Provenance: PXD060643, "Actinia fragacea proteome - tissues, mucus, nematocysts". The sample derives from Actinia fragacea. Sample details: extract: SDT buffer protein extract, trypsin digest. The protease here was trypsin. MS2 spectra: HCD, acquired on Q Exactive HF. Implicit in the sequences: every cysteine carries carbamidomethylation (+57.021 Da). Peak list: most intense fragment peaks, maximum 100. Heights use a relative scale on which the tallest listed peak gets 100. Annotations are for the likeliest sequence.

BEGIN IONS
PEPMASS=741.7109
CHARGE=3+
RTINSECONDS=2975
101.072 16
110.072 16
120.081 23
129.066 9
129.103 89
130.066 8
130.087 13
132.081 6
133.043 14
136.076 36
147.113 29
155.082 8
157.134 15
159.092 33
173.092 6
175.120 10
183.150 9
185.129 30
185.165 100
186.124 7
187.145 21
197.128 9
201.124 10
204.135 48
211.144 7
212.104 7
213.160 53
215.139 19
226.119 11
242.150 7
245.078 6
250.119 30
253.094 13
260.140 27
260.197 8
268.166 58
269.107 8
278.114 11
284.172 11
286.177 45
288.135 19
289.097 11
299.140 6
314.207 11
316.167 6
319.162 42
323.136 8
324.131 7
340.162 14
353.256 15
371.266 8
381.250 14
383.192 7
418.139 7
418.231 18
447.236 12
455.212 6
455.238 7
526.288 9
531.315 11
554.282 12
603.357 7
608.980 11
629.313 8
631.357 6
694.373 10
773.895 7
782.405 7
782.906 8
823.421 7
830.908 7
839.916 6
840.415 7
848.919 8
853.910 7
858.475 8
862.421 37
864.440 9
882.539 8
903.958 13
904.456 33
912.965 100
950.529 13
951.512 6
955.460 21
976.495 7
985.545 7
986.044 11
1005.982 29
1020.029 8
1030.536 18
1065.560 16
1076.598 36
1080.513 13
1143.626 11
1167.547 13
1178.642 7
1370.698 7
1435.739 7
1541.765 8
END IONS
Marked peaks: 147.113 is y1 +K; 204.135 is y2 +G; 319.162 is y3 +D; 418.231 is y4 +V; 531.315 is y5 +L; 694.373 is y6 +Y; 823.421 is y7 +E; 951.512 is y8 +K; 1065.560 is y9 +N; 1178.642 is y10 +I; 1435.739 is y12 +EQ; 782.405 is y13^2 +Q; 862.421 is y14^2 +C; 955.460 is y15^2 +W; 1005.982 is y16^2 +T; 213.160 is b2 +VL; 314.207 is b3 +T; 129.103 is y1-18; 130.087 is y1-17; 186.124 is y2-18; 773.895 is y13-17^2; 853.910 is y14-17^2; 185.165 is a2; 418.139 is internal-CQE; 101.072 is Imm-Q; 133.043 is Imm-C(cam); 136.076 is Imm-Y; 159.092 is Imm-W; 782.906 is y13^2 13C
Proposed sequence: VLTWCQEQINKEYLVDGK, 0.99
Formula: C99H155N25O31S
Mass error: +3.0 ppm
Matched intensity: 41%
Backbone bonds with an ion: 15 of 17
Observed mass: 2222.111 Da